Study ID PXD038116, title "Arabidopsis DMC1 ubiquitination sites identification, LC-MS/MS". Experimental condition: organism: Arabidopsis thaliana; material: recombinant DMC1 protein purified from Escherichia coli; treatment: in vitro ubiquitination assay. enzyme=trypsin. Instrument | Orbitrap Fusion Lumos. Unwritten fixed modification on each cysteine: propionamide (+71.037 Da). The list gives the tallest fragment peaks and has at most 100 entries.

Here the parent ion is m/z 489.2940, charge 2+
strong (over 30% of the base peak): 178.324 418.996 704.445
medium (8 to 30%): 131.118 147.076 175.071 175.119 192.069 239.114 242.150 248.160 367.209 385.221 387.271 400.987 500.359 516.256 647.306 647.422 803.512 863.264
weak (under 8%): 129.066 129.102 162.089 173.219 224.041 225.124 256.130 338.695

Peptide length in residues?
It has 9 residues.

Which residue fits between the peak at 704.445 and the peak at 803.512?
The gap amounts to 99.067; the matching residue is valine (V) at residue mass 99.068.

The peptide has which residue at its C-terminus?
R = arginine.

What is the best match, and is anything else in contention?
SSVGFLIVR
Chance of being right: 99%

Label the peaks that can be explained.
a2+ (147.08) | b2+ (175.07) | y1+ (175.12) | b3-H2O+ (256.13) | y3+ (387.27) | y4+ (500.36) | y5+ (647.42) | y6+ (704.45) | y7+ (803.51)

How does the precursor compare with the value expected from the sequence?
Compared with the calculated m/z (489.2926), the error amounts to +2.9 ppm.

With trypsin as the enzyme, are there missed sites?
None present.

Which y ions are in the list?
y1, y3, y4, y5, y6 and y7.

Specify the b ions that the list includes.
b2.